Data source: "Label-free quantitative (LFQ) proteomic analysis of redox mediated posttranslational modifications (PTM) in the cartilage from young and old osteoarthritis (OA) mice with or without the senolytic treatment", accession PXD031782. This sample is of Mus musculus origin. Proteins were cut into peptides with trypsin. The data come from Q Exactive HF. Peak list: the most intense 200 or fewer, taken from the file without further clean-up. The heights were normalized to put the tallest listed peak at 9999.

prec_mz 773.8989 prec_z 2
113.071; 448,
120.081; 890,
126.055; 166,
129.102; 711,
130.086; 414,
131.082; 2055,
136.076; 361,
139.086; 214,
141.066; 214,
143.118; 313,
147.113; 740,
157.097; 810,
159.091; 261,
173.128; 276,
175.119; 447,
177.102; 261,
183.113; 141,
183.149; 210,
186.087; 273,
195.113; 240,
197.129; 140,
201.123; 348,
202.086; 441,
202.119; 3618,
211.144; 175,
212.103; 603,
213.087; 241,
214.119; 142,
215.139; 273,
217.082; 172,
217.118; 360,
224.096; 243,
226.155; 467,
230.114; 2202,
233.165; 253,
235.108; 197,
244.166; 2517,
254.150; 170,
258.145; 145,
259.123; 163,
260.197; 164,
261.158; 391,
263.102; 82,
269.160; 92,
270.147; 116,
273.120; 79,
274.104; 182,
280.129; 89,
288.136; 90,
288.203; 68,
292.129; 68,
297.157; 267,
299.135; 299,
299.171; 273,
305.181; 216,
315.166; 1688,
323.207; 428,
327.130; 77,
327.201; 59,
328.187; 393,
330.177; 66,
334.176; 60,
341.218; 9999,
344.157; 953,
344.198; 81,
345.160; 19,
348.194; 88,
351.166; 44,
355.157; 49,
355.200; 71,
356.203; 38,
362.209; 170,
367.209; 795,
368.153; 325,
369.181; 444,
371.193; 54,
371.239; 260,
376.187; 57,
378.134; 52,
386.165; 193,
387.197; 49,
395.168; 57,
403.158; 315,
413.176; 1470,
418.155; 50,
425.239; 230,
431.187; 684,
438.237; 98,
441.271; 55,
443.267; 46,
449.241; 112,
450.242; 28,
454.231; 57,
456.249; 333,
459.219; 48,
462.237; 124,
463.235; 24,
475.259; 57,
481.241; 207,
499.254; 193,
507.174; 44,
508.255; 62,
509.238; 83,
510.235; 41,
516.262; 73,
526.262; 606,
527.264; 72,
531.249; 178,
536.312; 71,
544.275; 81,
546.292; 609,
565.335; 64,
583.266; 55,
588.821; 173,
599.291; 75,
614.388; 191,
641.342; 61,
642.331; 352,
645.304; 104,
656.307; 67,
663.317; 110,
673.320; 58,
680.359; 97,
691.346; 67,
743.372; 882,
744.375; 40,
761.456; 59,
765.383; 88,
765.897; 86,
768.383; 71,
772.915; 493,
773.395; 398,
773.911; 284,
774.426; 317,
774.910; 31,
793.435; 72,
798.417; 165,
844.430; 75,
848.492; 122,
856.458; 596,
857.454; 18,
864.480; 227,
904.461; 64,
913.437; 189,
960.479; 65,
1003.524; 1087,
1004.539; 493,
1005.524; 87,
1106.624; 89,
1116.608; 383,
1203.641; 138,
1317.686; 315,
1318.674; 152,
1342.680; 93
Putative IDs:
- (cam)-TANSIFLTWDPPK	moderate
Assignments: immonium F = 120.081; y1-H2O = 129.102; y1-NH3 = 130.086; a1 = 131.082; y1 = 147.113; immonium W = 159.091; int(SI-CO) = 173.128; int(SI-H2O) = 183.113; int(AN) = 186.087; int(PP) = 195.113; int(LT-H2O) = 197.129; int(SI) = 201.123; a2 = 202.119; b2-H2O = 212.103; int(DP) = 213.087; int(LT) = 215.139; y2-H2O = 226.155; b2 = 230.114; int(IF-CO) = 233.165; y2 = 244.166; int(IF) = 261.158; int(ANS) = 273.120; int(TW) = 288.136; int(NSI-H2O) = 297.157; int(NSI) = 315.166; y3-H2O = 323.207; b3-NH3 = 327.130; y3 = 341.218; b3 = 344.157; int(FLT-H2O) = 344.198; b3 isotope = 345.160; int(SIF) = 348.194; int(FLT) = 362.209; int(TWD) = 403.158; b4-H2O = 413.176; b4 = 431.187; y4-H2O = 438.237; y4 = 456.249; int(NSIF) = 462.237; int(NSIF) isotope = 463.235; b5-H2O = 526.262; b5-H2O isotope = 527.264; b5 = 544.275; y5 = 642.331; b6 = 691.346; y6 = 743.372; y6 isotope = 744.375; parent-NH3++ = 765.383; y7 = 856.458; y7 isotope = 857.454; y8 = 1003.524; y9 = 1116.608; y10 = 1203.641; y11 = 1317.686